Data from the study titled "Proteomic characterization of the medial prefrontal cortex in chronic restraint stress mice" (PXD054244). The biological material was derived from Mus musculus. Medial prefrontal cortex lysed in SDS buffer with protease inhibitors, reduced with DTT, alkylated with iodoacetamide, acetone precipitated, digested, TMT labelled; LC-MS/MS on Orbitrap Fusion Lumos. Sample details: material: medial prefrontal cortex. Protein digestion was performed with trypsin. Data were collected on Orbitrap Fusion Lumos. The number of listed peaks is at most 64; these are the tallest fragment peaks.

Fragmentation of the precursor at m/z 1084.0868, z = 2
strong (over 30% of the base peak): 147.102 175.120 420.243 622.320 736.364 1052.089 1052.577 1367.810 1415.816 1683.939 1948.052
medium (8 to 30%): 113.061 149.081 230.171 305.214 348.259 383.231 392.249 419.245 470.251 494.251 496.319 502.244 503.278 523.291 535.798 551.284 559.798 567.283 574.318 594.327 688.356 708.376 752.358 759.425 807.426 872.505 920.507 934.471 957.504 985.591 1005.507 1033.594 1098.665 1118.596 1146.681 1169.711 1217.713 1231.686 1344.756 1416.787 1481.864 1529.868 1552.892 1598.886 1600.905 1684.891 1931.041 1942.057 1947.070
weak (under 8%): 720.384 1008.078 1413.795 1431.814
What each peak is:
y1: 175.120
cleaved tag: 305.214
int(PTAL): 383.231
a1: 392.249
y3: 419.245
b1: 420.243
int(PTALL): 496.319
a2: 523.291
b2: 551.284
a3: 594.327
b3: 622.320
b4: 736.364
y7-64: 759.425
y8-64: 872.505
b6: 934.471
y9-64: 985.591
b7: 1005.507
precursor-64^2: 1052.089
b8: 1118.596
y11-64: 1169.711
b9: 1231.686
b10: 1344.756
y13-64: 1367.810
b11-18: 1413.795
y13: 1431.814
y14-64: 1481.864
y15-64: 1552.892
y15-18: 1598.886
y16-64: 1683.939
Assignment: (tmtpro)-DMANPTALLLSAVM(ox)MLR
Confidence: high, 95%
Share of listed intensity explained: 55% | Protein: Isocitrate dehydrogenase [NAD] subunit alpha, mitochondrial (Idh3a, Q9D6R2) | Taxon: Mus musculus | Observed mass: 2166.159 Da